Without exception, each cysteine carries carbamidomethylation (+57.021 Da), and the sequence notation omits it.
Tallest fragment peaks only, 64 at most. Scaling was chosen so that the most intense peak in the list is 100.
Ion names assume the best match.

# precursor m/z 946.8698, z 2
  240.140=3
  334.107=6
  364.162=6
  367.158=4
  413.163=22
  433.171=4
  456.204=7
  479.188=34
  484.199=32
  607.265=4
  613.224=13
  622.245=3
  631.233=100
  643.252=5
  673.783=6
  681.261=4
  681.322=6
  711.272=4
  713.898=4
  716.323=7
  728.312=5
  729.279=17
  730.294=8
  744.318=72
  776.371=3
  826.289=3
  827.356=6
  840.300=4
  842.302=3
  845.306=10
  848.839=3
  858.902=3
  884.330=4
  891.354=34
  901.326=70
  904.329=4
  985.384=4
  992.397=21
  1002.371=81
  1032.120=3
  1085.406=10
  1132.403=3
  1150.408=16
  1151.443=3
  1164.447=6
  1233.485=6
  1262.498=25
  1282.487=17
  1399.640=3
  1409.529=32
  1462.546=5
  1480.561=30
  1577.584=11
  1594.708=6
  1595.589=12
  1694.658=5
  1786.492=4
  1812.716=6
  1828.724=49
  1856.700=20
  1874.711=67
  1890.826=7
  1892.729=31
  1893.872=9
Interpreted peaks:
- 334.107: int DAM[Oxidation]
- 364.162: y3
- 413.163: b4
- 433.171: int VDAM[Oxidation]
- 456.204: a5
- 479.188: y4
- 484.199: b5
- 613.224: b6-H2O
- 631.233: b6
- 711.272: y6-H2O
- 716.323: a7
- 729.279: y6
- 744.318: b7
- 826.289: y7-H2O
- 827.356: b8-CH4SO
- 891.354: b8
- 901.326: y8
- 992.397: b9
- 1002.371: y9
- 1085.406: y10-CH4SO
- 1164.447: b11
- 1262.498: y11
- 1409.529: y12
- 1462.546: y13-H2O
- 1480.561: y13
- 1577.584: y14-H2O
- 1595.589: y14
- 1694.658: y15
- 1892.729: parent
Candidate peptides: {"[Gln->pyro-Glu]-QSVDAM[Oxidation]LM[Oxidation]TGDSYDCGK": "firm, 99%"}
Mods: cyclisation to pyroglutamate on the N-terminus, oxidation on M6 and oxidation on M8
Formula: C75H117N19O32S3
Error: -1.3 ppm
Matched intensity: 69%
Bond coverage: 11 of 16
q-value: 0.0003
Protein's organism: Escherichia coli
Order taken from the database: Q1-S2, G10-D11, S12-Y13, C15-K17

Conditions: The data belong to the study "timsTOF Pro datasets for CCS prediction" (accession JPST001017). Taxonomy: Escherichia coli. Conditions of this sample: run type: fraction series; extract: tryptic digest, SCX StageTip fractionation; fraction: SCX fraction 1. Enzymatic digestion was performed using trypsin. Run on timsTOF Pro.